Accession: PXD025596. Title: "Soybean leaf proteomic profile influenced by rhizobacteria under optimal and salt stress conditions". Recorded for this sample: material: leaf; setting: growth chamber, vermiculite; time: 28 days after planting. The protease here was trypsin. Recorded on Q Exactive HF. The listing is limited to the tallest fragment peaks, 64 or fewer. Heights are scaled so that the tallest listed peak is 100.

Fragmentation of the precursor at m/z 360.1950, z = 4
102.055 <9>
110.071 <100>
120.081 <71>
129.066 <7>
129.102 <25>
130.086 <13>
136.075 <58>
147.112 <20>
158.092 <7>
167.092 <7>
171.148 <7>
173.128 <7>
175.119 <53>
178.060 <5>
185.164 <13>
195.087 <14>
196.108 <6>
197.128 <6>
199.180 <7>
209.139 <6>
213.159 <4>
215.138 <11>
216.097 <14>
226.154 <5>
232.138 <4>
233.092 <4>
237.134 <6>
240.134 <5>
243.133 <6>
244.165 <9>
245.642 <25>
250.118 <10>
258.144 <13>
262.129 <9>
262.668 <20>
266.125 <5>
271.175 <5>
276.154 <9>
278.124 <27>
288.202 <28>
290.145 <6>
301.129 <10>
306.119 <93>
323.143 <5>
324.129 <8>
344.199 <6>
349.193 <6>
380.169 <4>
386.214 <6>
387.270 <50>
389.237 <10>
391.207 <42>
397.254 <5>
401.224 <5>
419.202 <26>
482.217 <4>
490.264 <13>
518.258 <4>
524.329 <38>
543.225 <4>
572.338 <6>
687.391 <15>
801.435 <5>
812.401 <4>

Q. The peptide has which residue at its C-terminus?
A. Residue: arginine (R).

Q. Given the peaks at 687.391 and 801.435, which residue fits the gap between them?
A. A gap of 114.044 fits asparagine (N), residue mass 114.043.

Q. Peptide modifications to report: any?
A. No reportable modification.

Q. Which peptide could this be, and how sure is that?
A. EGHIVTNYHVIR, probability 99%

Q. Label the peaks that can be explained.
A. Imm-H = 110.071 | b(3)-H2O = 306.119 | Imm-Y = 136.075 | y(1) = 175.119 | y(3) = 387.270 | y(4) = 524.329 | y(2) = 288.202 | b(4)-H2O = 419.202 | y(4)++ = 262.668 | y(5) = 687.391 | int. TN = 216.097 | int. GH = 195.087 | int. IV-CO = 185.164 | int. YH = 301.129 | a(1) = 102.055 | b(3) = 324.129 | int. GH-CO = 167.092 | y(1)-NH3 = 158.092 | int. HV = 237.134 | y(5)++ = 344.199 | int. HV-CO = 209.139 | y(2)-NH3 = 271.175 | y(6) = 801.435 | y(6)++ = 401.224 | int. IV = 213.159

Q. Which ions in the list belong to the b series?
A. b3.

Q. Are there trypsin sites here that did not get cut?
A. Zero.

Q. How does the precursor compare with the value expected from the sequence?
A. Calculated m/z 360.1954 implies an error of -1.1 ppm.